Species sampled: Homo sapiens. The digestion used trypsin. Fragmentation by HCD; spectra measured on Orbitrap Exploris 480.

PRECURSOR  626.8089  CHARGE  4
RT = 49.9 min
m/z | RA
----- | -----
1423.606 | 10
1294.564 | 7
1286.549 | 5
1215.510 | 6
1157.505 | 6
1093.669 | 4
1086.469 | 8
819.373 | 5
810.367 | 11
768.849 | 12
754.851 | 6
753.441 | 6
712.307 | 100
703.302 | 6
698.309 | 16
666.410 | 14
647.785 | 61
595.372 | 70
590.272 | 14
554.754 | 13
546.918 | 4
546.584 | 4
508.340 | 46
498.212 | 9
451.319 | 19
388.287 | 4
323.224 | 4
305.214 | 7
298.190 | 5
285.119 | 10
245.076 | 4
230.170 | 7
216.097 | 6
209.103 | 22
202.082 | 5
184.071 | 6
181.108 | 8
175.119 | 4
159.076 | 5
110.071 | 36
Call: HAEQERDELADEITNSASGK[+304.2071] - near certain
Elemental formula: C96[13C]7H167N29[15N]2O41
Error: -1.8 ppm
Matched intensity: 87%
Cleavages seen: 13 of 19
Source protein: Myosin-10 (MYH10, P35580)
Position in protein: 1705-1724
Species: Homo sapiens
Order not fixed by the main ion series: H1-A2, E3-E8
Peak assignments: 712.307 b12(2+); 595.372 y3; 647.785 b11(2+); 508.340 y2; 110.071 imm. H; 209.103 b2; 451.319 y1; 590.272 b10(2+); 666.410 y4; 554.754 b9(2+); 768.849 b13(2+); 810.367 b14-H2O(2+); 1423.606 b12; 498.212 b8(2+); 181.108 a2; 1294.564 b11; 305.214 whole tag; 184.071 NS-H2O internal; 703.302 b12-H2O(2+); 216.097 TN internal; 753.441 y5; 202.082 NS internal; 159.076 SA internal; 819.373 b14(2+); 298.190 y3(2+); 245.076 DE internal; 546.918 b14(3+) M+1; 546.584 b14(3+)